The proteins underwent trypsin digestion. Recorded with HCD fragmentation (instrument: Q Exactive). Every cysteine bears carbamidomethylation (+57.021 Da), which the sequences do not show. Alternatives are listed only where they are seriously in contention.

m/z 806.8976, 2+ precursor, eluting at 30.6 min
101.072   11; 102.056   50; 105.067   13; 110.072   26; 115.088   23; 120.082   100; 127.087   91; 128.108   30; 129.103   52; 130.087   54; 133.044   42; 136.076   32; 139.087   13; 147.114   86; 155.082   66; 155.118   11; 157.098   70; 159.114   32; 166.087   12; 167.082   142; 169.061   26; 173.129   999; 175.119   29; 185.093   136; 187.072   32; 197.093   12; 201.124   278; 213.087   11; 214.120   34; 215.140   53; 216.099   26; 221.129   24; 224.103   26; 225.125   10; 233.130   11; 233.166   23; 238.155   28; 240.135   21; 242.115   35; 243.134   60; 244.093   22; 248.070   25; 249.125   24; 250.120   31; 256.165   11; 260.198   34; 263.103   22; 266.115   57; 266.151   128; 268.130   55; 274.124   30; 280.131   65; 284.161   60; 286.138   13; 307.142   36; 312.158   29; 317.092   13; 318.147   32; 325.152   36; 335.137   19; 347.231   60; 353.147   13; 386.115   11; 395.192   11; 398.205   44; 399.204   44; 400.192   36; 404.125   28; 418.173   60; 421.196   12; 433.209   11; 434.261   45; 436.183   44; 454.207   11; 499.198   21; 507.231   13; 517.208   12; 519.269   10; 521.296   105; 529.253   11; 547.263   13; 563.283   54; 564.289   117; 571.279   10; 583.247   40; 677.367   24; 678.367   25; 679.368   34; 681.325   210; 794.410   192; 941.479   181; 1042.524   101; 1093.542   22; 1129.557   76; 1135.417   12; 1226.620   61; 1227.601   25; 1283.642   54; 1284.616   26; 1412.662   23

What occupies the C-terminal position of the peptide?
The residue is lysine (K).

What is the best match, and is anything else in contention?
SLEGPSTFLCSSSLK, 99%

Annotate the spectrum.
a2 173.129; b2 201.124; y6 681.325; y7 794.410; y8 941.479; int(PS-H2O) 167.082; int(PS) 185.093; y5 521.296; y9 1042.524; imm. F 120.082; int(GP-CO) 127.087; y1 147.114; y10 1129.557; int(PS-CO) 157.098; int(GP) 155.082; y11 1226.620; y3 347.231; int(LE) 243.134; y1-NH3 130.087; y12 1283.642; int(LE-CO) 215.140; y1-H2O 129.103; imm. E 102.056; y4 434.261; imm. C(cam) 133.044; int(GPS) 242.115; y2 260.198; int(EG) 187.072; int(LC) 274.124; b3-H2O 312.158; int(GPS-H2O) 224.103; int(EG-H2O) 169.061; int(CS) 248.070; int(TF-CO) 221.129; int(TF) 249.125; y13 1412.662; int(PSTF) 433.209; int(LE-H2O) 225.125; b6 571.279

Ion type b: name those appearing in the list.
b2 and b6.

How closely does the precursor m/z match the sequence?
The error is -0.5 ppm, given a calculated m/z of 806.8980.

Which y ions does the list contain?
y1, y2, y3, y4, y5, y6, y7, y8, y9, y10, y11, y12 and y13.

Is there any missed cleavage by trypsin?
No.